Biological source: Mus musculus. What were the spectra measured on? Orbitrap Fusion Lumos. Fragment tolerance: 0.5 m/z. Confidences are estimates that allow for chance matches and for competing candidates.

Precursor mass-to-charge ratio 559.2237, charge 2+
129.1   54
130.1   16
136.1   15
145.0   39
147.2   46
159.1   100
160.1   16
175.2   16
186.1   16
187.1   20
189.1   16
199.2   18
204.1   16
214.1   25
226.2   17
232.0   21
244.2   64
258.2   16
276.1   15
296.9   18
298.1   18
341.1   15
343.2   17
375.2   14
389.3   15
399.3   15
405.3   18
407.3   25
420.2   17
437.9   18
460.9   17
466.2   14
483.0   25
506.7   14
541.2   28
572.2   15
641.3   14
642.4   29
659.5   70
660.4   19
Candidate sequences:
  SGSESS[Phospho]VEQK | more likely than not
  SGSES[Phospho]SVEQK | less likely
From protein: Serine/arginine repetitive matrix protein 2 (Srrm2, Q8BTI8)
Protein positions: 1473-1482
Taxon: Mus musculus
Observed mass: 1116.433 Da
Assignments, assuming the first:
129.1   54 (y1-H2O)
130.1   16 (?)
136.1   15 (?)
145.0   39 (b2)
147.2   46 (y1)
159.1   100 (?)
160.1   16 (?)
175.2   16 (?)
186.1   16 (?)
187.1   20 (?)
189.1   16 (?)
199.2   18 (?)
204.1   16 (a3)
214.1   25 (b3-H2O)
226.2   17 (?)
232.0   21 (b3)
244.2   64 (?)
258.2   16 (?)
276.1   15 (?)
296.9   18 (?)
298.1   18 (?)
341.1   15 (?)
343.2   17 (b4-H2O)
375.2   14 (?)
389.3   15 (?)
399.3   15 (?)
405.3   18 (?)
407.3   25 (?)
420.2   17 (?)
437.9   18 (?)
460.9   17 (?)
466.2   14 (?)
483.0   25 (?)
506.7   14 (?)
541.2   28 (?)
572.2   15 (y5-H3PO4)
641.3   14 (?)
642.4   29 (?)
659.5   70 (y6-H3PO4)
660.4   19 (y6-H3PO4 iso1)